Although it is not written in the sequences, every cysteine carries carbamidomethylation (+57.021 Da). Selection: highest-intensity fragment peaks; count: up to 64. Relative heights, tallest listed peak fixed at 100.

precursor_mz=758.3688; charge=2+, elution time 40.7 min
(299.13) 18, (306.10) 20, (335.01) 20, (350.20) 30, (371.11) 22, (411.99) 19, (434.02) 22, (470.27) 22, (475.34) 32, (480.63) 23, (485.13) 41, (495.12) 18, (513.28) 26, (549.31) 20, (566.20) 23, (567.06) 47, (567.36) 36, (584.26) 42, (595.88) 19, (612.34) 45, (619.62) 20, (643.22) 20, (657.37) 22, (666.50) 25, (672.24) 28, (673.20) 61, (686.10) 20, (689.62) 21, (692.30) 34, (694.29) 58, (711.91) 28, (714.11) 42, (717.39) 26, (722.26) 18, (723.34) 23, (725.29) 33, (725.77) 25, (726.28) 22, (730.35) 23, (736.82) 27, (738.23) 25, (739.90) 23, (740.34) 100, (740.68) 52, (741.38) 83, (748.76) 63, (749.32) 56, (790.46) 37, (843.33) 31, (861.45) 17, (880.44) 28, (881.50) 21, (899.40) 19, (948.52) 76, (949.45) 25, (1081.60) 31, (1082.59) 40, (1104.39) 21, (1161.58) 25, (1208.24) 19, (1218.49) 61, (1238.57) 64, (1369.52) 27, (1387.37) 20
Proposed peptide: TPVGGGVSAEEATANR
Assignment confidence: very likely
Also possible: none
Chemical formula: C61H102N20O25
Monoisotopic mass: 1514.7325 Da
Precursor mass error: -6.2 ppm
Bond coverage: 6 of 15
Protein: Hydroxyproline O-arabinosyltransferase-like domain-containing protein (AB1Y20_019780, A0AB34JV01)
Protein positions: 526-541
Taxon: Prymnesium parvum
Stretches of unproven order: T1-V3, G6-V7, E10-R16
Matched peaks:
mz,ion
749.32,parent-H2O++
790.46,y7
861.45,y8
948.52,y9
949.45,y9 isotope
1104.39,y11
1161.58,y12
1218.49,y13

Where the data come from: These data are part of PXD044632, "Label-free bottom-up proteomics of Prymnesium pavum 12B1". Organism of origin: Prymnesium parvum. Experimental condition: strain: 12B1; material: lyophilized cell pellet; extract: tryptic peptides (urea/SDS lysate). Digested with trypsin. Measured on Orbitrap Fusion (CID). Fragment tolerance: 0.5 m/z.